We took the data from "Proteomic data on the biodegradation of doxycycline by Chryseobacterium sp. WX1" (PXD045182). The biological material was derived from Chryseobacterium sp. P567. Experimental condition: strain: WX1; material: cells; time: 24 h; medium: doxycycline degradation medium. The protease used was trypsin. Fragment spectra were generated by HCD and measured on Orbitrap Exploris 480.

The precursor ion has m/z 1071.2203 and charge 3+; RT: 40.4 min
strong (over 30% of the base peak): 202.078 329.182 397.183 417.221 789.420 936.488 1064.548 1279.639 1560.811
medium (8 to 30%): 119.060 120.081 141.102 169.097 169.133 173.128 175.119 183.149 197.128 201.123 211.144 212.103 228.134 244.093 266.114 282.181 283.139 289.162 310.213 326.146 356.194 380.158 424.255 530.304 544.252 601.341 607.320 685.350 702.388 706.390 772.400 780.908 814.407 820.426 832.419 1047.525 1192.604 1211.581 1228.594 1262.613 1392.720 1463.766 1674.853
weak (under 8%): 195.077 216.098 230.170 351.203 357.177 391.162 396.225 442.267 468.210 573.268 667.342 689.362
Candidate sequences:
- TVQINEFPNNAPLVNPALSQQFSTAIQNR (confidence 0.99)
Modifications: none
Elemental formula: C141H223N41O45
Precursor mass error: -1.0 ppm
Matched intensity: 81%
Cleavages seen: 21 of 28
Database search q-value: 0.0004
From protein: Lipopolysaccharide-assembly (EU348_13625, A0A411DU19)
Location: 42-70
Observed mass: 3210.639 Da
Residues the ladder does not order: T1-V2, N5-E6, P8-A11, P12-V14
Assignments: y1 at 175.119 | y2 at 289.162 | y3 at 417.221 | y4 at 530.304 | y5 at 601.341 | y6 at 702.388 | y7 at 789.420 | y8 at 936.488 | y9 at 1064.548 | y10 at 1192.604 | y11 at 1279.639 | y12 at 1392.720 | y13 at 1463.766 | y14 at 1560.811 | y14 2+ at 780.908 | y15 at 1674.853 | b2 at 201.123 | b3 at 329.182 | b4 at 442.267 | b6 at 685.350 | b7 at 832.419 | b11 at 1228.594 | y7-NH3 at 772.400 | y9-NH3 at 1047.525 | y11-NH3 at 1262.613 | b4-H2O at 424.255 | b6-H2O at 667.342 | b7-H2O at 814.407 | a2 at 173.128 | internal-AP-CO at 141.102 | internal-AP at 169.097 | internal-PL-CO at 183.149 | internal-PL at 211.144 | internal-PN at 212.103 | internal-SQ at 216.098 | internal-VQ at 228.134 | internal-NE at 244.093 | internal-APL at 282.181 | internal-NAP at 283.139 | internal-PLV at 310.213 | internal-PNN at 326.146 | internal-QIN at 356.194 | internal-INE at 357.177 | internal-NEF at 391.162 | internal-NAPL at 396.225 | internal-PNNA at 397.183 | internal-PNNAPL at 607.320 | Imm-F at 120.081